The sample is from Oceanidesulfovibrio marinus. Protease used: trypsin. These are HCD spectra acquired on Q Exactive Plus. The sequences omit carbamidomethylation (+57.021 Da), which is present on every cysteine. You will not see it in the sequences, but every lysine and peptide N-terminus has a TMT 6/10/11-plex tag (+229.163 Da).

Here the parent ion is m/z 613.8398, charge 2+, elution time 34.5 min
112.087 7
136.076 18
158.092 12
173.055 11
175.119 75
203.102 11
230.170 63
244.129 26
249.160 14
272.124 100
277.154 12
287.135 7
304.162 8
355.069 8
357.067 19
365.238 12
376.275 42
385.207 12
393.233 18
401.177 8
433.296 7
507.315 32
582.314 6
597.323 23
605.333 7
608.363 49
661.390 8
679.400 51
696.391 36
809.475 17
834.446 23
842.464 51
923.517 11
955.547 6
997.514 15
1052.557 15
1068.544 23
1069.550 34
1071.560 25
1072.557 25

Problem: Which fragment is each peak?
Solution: y1 +R 175.119, y2 +E 304.162, y7 834.446, b1 +Y 393.233, b3 +GF 597.323, b4 +V 696.391, b5 +L 809.475, b6 +N 923.517, b7 +E 1052.557, y1-NH3 158.092, y2-NH3 287.135, y3-NH3 401.177, a1 365.238, p-NH3++ 605.333, immonium R-NH3 112.087, immonium Y 136.076, tag ion 230.170

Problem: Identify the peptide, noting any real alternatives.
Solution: YGFVLNER (very strong, 99%)

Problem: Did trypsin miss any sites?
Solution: Zero missed sites.

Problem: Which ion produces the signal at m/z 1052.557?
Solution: Ion: b7. m/z: 1052.557. Corresponds to the first 7 residues (YGFVLNE), charge 1+.

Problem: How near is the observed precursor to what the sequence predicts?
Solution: Compared with the calculated m/z (613.8402), the error amounts to -0.6 ppm.

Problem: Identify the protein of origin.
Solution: aminomethyltransferase (gcvT, A0A6P1ZJM9), residues 86 to 93.